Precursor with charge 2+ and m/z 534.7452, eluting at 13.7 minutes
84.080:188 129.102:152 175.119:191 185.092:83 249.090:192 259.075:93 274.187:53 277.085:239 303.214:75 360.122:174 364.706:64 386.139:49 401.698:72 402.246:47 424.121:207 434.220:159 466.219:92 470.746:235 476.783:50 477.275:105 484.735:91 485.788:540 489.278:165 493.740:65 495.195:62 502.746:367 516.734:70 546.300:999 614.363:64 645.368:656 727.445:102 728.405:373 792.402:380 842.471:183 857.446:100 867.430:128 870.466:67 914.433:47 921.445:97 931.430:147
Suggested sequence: M(ox)EM(ox)VGSQVR 0.99
Modifications: oxidation on M1 and oxidation on M3; Calculated monoisotopic mass: 1067.4740 Da; Bond coverage: 8 of 8; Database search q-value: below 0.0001; Measured neutral mass: 1067.476 Da; Residues the ladder does not order: none
Peak identities:
* 175.119 = y1
* 249.090 = a2
* 259.075 = b2-H2O
* 274.187 = y2
* 277.085 = b2
* 360.122 = b3-CH4SO
* 402.246 = y3
* 424.121 = b3
* 489.278 = y4
* 502.746 = p-CH4SO^2
* 546.300 = y5
* 645.368 = y6
* 728.405 = y7-CH4SO
* 792.402 = y7
* 857.446 = y8-CH4SO
* 921.445 = y8

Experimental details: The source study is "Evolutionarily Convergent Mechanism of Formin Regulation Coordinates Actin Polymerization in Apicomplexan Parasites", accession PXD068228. The sample material stems from Toxoplasma gondii ME49. Digest: trypsin. The peptides were measured on Orbitrap Eclipse.